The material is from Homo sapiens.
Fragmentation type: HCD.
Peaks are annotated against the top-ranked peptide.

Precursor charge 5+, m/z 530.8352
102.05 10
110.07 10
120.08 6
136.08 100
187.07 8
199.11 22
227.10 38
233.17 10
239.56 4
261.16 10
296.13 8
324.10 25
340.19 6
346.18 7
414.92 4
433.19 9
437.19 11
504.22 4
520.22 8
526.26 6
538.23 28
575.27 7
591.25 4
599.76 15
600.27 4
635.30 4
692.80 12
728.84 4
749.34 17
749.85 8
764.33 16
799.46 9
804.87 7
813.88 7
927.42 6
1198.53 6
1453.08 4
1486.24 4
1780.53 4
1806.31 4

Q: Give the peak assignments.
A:
y2	296.13
y3	433.19
y4	504.22
y10	1198.53
y10(2+)	599.76
y12(2+)	692.80
y13(2+)	749.34
b2	324.10
b3	437.19
b4	538.23
b5	635.30
b6	764.33
y10-NH3(2+)	591.25
y14-H2O(2+)	804.87
b4-H2O	520.22
int. GE	187.07
int. TP	199.11
int. PE	227.10
int. PEL	340.19
E immonium	102.05
H immonium	110.07
Y immonium	136.08

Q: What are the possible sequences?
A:
- YC[Carbamidomethyl]LTPEYPELGEPAHN[Deamidated]HHAHNY (prob. 99%)

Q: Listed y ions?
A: y2, y3, y4, y10, y12 and y13.

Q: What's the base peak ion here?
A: The peak at m/z 136.08 belongs to Y immonium, i.e. the immonium ion of tyrosine.

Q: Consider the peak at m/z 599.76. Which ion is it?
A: The peak at m/z 599.76 comes from y10(2+), that is, the last 10 residues (PAHNHHAHNY), charge 2+.